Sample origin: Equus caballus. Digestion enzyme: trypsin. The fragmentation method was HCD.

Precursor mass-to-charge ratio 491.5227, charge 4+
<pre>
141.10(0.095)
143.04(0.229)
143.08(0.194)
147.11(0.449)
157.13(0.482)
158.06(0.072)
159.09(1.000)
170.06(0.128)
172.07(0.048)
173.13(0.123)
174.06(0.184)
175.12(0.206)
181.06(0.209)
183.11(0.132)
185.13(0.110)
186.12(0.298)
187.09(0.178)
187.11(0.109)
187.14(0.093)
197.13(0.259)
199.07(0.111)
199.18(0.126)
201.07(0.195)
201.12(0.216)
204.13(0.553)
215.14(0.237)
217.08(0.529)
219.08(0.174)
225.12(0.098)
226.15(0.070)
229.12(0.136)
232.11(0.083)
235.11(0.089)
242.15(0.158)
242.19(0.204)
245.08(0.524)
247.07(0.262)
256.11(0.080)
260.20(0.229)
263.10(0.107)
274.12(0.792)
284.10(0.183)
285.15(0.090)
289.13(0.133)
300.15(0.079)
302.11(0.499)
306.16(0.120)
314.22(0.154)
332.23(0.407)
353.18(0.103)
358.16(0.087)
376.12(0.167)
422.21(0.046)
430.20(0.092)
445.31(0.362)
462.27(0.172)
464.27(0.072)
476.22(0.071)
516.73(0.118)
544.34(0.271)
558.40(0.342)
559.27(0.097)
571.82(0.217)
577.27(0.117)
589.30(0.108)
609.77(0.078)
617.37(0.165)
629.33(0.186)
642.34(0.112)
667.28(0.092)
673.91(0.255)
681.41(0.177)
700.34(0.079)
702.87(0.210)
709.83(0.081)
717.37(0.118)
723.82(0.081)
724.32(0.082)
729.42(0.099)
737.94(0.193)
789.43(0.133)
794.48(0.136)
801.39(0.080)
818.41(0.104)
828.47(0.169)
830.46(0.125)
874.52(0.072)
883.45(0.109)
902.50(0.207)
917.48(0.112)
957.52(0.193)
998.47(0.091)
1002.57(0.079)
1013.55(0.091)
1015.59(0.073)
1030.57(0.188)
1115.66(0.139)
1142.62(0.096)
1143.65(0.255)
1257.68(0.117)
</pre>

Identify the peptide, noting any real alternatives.
MDELQLFRGDTVLLKGK
Estimated confidence: 99%
Other candidates: nothing close

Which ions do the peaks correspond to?
147.11 -> y1; 186.12 -> y2-H2O; 187.11 -> y2-NH3; 204.13 -> y2; 219.08 -> a2; 247.07 -> b2; 314.22 -> y3-H2O; 332.23 -> y3; 358.16 -> internal-DEL; 376.12 -> b3; 445.31 -> y4; 558.40 -> y5; 617.37 -> y11(2+); 673.91 -> y12(2+); 729.42 -> y13-NH3(2+); 737.94 -> y13(2+); 794.48 -> y14(2+)

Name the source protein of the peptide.
Transitional endoplasmic reticulum ATPase (VCP, A0A3Q2HWP9), residues 46 to 62.

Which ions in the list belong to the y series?
y1, y2, y3, y4, y5, y11, y12, y13 and y14.